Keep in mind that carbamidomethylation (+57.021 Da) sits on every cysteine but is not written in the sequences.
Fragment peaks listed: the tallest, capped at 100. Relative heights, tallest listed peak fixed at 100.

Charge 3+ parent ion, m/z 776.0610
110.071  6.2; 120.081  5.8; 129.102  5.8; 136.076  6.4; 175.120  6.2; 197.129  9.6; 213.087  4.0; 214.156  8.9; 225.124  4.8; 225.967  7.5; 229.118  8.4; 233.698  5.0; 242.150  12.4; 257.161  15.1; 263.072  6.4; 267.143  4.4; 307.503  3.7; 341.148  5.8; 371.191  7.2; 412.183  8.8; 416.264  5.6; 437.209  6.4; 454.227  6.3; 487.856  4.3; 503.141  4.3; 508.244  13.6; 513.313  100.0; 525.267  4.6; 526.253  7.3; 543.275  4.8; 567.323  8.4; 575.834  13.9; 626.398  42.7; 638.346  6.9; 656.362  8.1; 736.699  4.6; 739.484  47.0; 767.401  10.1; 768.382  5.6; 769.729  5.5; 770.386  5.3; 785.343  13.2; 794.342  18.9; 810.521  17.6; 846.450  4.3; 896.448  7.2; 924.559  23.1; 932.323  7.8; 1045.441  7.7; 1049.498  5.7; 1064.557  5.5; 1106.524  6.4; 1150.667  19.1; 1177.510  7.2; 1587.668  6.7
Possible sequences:
1. QLETALEEM(ox)DPENALLPAGLR	99%
Modified residues: oxidation on M9; Calculated mass: 2325.1522 Da; Share of listed intensity explained: 70%; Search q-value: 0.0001; Neutral mass: 2325.161 Da
Fragment annotation:
y1 175.120
internal DP 213.087
a2 214.156
b2-NH3 225.124
b2 242.150
y5++ 257.161
internal PEN 341.148
b3 371.191
internal PENA 412.183
y4 416.264
b4-H2O 454.227
y5 513.313
b5-H2O 525.267
b5-NH3 526.253
b5 543.275
y11-NH3++ 567.323
y11++ 575.834
y6 626.398
b6-H2O 638.346
b6 656.362
y7 739.484
b7-H2O 767.401
b7-NH3 768.382
precursor-NH3+++ 770.386
y8 810.521
b8-H2O 896.448
y9 924.559
y11 1150.667
b14 1587.668

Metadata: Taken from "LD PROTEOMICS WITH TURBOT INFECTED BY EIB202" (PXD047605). Sample organism: Scophthalmus maximus. Sample conditions: material: liver lipid droplets; time: 48 hours post-injection; treatment: PBS injection (control). Protein cleavage by trypsin. Peptides were fragmented with HCD and the spectra were recorded on Q Exactive HF.